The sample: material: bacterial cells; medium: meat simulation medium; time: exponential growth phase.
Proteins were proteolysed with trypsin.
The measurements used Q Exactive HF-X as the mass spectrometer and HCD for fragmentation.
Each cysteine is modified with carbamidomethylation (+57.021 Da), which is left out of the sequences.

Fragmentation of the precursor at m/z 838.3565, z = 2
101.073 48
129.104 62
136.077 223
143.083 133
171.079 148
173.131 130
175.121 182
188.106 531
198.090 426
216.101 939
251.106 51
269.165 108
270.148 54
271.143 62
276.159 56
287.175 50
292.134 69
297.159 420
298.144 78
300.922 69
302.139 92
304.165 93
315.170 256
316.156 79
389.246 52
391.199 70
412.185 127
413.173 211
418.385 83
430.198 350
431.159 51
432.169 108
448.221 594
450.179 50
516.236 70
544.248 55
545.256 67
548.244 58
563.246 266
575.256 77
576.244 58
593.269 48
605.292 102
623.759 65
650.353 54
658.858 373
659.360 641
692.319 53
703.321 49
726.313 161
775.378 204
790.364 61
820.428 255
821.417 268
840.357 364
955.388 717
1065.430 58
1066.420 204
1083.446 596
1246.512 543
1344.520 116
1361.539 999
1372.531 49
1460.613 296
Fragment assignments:
175.121	y1
304.165	y2
391.199	y3
448.221	y4
563.246	y5
726.313	y6
840.357	y7
955.388	y8
1083.446	y9
1246.512	y10
623.759	y10 2+
1361.539	y11
1460.613	y12
216.101	b2
315.170	b3
430.198	b4
593.269	b5
1065.430	y9-H2O
1066.420	y9-NH3
1344.520	y11-NH3
198.090	b2-H2O
297.159	b3-H2O
298.144	b3-NH3
412.185	b4-H2O
413.173	b4-NH3
575.256	b5-H2O
188.106	a2
287.175	a3
292.134	int. YQ
316.156	int. TVD
101.073	Q immonium
136.077	Y immonium
Interpretation: NTVDYQDNYDGSER - very strong, 99%
Modifications: none
Intensity explained: 71%
Source protein: DNA gyrase subunit A (gyrA, A0A2R8A4Q2)
Location: 142-155
Stretches of unproven order: N1-T2